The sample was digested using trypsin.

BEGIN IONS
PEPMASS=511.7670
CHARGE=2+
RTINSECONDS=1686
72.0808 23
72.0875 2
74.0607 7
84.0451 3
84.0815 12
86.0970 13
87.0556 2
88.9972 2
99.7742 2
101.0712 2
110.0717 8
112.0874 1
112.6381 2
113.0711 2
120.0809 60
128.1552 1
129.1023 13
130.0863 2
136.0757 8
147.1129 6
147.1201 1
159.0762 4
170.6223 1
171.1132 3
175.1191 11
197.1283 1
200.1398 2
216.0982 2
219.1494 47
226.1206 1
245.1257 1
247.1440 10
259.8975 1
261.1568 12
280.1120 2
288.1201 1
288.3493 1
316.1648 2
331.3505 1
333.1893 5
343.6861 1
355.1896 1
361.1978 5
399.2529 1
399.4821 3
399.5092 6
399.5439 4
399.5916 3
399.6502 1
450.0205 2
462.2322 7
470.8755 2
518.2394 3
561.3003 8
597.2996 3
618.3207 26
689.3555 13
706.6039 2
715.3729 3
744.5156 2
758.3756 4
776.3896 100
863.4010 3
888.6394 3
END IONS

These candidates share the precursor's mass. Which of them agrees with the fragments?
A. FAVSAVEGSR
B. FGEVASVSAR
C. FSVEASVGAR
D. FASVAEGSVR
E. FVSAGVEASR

Answer: E

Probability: 0.99
Labelled peaks: 776.39 -> y8; 120.08 -> immonium F; 219.15 -> a2; 618.32 -> y6; 72.08 -> immonium V; 689.36 -> y7; 175.12 -> y1; 247.14 -> b2; 561.30 -> b6; 462.23 -> b5; 333.19 -> y3; 159.08 -> int. SA; 758.38 -> y8-H2O; 84.05 -> immonium E-H2O; 216.10 -> int. SAG; 316.16 -> b3-H2O; 245.13 -> y2-NH3; 112.09 -> immonium R-NH3; 288.12 -> int. EAS